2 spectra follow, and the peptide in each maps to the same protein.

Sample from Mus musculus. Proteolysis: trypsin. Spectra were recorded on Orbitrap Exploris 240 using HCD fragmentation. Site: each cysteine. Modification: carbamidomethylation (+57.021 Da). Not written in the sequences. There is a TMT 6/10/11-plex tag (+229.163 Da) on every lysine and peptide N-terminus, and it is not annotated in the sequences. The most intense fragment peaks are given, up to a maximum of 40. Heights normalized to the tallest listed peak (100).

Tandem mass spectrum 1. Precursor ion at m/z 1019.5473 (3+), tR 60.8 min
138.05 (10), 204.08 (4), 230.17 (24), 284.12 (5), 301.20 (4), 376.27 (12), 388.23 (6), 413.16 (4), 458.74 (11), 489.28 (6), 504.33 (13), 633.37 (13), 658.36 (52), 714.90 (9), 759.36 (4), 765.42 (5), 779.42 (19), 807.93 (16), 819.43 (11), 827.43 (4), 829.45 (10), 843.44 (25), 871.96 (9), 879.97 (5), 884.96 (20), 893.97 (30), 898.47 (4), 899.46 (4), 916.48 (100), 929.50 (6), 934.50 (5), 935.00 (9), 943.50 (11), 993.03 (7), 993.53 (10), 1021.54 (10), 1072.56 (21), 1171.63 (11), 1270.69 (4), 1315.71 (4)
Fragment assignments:
- intact tag, 230.17
- internal-PGE, 284.12
- b1, 301.20
- y1, 376.27
- b2, 388.23
- internal-PGEE, 413.16
- y6 2+, 458.74
- b3, 489.28
- y2, 504.33
- y3, 633.37
- b8 2+, 658.36
- b9 2+, 714.90
- b10 2+, 779.42
- b11 2+, 807.93
- y5, 819.43
- internal-PKEQD, 827.43
- b12 2+, 843.44
- b13-H2O 2+, 884.96
- b13 2+, 893.97
- y6-H2O, 898.47
- y6-NH3, 899.46
- y6, 916.48
- b14-H2O 2+, 934.50
- b14-NH3 2+, 935.00
- b14 2+, 943.50
- b15 2+, 993.03
- b15 2+ 13C, 993.53
- b16 2+, 1021.54
- y8, 1072.56
- y9, 1171.63
- y10, 1270.69
- b8, 1315.71
Putative peptide: ASTPKEQDLEGATVVGVPGEEQK, 99%

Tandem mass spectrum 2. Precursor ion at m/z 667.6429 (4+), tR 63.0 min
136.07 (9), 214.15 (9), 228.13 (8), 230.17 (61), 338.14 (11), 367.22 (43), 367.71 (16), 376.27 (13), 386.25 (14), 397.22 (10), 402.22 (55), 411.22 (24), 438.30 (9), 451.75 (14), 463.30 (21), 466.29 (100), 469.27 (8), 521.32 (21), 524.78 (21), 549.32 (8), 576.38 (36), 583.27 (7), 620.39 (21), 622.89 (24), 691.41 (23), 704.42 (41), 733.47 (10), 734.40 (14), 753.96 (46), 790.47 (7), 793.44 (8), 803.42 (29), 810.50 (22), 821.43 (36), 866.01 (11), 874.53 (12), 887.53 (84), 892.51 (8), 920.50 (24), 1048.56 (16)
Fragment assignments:
- immonium Y, 136.07
- internal-VQ, 228.13
- intact tag, 230.17
- b1, 367.22
- b6 2+, 367.71
- y1, 376.27
- b7-H2O 2+, 402.22
- b7 2+, 411.22
- a2, 438.30
- b8-H2O 2+, 451.75
- y2, 463.30
- b2, 466.29
- internal-YK, 521.32
- b9 2+, 524.78
- y3, 576.38
- internal-VYK, 620.39
- y7 2+, 622.89
- y4, 691.41
- y8 2+, 704.42
- internal-IVYK, 733.47
- b6, 734.40
- y9 2+, 753.96
- y5, 790.47
- a7, 793.44
- b7-H2O, 803.42
- y10 2+, 810.50
- b7, 821.43
- y11-NH3 2+, 866.01
- y11 2+, 874.53
- y6, 887.53
- a8, 892.51
- b8, 920.50
- b9, 1048.56
Putative peptide: HVPGGGSVQIVYKPVDLSK, 99%

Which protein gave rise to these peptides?
Microtubule-associated protein tau (Mapt, P10637).

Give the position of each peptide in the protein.
ASTPKEQDLEGATVVGVPGEEQK (287-309), HVPGGGSVQIVYKPVDLSK (591-609).

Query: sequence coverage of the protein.
42 of 733 residues, which is 6%.